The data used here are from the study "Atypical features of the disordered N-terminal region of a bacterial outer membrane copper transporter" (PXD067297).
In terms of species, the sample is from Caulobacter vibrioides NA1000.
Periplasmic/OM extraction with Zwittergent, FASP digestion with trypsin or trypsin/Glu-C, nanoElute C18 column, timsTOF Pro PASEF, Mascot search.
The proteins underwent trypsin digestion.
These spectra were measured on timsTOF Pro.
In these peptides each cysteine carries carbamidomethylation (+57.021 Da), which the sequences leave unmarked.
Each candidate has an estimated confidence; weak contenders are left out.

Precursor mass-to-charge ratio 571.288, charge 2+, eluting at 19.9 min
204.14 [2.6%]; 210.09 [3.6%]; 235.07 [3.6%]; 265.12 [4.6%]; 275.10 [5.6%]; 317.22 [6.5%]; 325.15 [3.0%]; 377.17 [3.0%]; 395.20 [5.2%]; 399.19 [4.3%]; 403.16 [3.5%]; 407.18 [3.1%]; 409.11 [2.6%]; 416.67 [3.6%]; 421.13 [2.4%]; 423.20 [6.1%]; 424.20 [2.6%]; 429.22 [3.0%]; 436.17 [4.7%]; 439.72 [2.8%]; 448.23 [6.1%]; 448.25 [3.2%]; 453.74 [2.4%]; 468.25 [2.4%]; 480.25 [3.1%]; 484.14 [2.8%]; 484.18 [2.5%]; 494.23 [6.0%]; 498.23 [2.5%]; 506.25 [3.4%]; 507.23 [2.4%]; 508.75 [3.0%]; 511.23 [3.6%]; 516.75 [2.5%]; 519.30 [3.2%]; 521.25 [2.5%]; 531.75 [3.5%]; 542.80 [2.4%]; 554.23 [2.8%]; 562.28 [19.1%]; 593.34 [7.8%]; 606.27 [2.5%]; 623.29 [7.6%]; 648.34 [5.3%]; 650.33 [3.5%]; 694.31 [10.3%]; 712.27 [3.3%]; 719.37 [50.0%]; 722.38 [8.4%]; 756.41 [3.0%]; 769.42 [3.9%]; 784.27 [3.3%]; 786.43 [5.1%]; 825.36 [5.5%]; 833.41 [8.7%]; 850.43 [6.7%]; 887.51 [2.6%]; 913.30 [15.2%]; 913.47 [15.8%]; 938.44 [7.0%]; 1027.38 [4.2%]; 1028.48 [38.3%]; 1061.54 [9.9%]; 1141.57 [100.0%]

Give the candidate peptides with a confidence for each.
LDGHAEAMLGK (prob. 0.99)

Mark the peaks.
1141.57 precursor, 719.37 y_7, 1028.48 y_10, 562.28 precursor-H2O^2+, 913.47 y_9, 694.31 b_7, 623.29 b_6, 938.44 b_9, 317.22 y_3, 423.20 b_4, 448.23 y_9-H2O^2+, 494.23 b_5, 825.36 b_8, 648.34 y_6, 395.20 a_4, 403.16 internal AEAM, 519.30 y_5, 448.25 y_4, 204.14 y_2, 498.23 b_10^2+
Likely interfering peptide: EYQELM[Oxidation]SVK [z=2] - 480.25 y_4, 593.34 y_5, 722.38 y_6, 850.43 y_7